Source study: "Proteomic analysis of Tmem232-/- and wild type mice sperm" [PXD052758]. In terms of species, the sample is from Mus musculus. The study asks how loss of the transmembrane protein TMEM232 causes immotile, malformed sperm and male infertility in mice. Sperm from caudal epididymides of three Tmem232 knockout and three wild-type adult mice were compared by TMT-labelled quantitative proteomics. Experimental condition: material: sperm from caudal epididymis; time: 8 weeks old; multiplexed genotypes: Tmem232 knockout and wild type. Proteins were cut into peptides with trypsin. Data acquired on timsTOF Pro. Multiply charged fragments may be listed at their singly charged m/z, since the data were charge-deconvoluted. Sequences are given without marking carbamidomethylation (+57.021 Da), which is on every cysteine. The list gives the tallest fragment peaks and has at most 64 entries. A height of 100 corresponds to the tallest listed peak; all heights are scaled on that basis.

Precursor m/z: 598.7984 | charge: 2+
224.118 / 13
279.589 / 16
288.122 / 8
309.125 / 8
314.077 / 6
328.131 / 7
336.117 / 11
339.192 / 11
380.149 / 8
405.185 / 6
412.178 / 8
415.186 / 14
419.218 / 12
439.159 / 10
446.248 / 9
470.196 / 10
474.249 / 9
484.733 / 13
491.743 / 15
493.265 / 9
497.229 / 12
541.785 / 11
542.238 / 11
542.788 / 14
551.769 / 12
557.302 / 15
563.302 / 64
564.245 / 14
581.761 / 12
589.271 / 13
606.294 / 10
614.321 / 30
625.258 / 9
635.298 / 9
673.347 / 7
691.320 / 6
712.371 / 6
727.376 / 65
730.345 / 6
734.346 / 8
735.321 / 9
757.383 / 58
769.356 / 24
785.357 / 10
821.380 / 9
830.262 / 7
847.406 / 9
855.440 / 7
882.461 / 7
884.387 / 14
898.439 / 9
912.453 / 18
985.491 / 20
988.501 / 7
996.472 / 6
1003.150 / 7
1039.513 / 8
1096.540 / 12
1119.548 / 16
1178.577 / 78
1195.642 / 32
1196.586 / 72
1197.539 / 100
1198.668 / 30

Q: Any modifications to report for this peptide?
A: No, nothing to report.

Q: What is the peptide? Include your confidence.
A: NPDLGHGPPHR [almost certain, 98%]

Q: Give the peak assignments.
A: 1196.586 = parent, 563.302 = y5, 757.383 = y7, 985.491 = y9, 484.733 = y9-NH3++, 497.229 = b5, 541.785 = y10++, 309.125 = b3-H2O, 691.320 = b7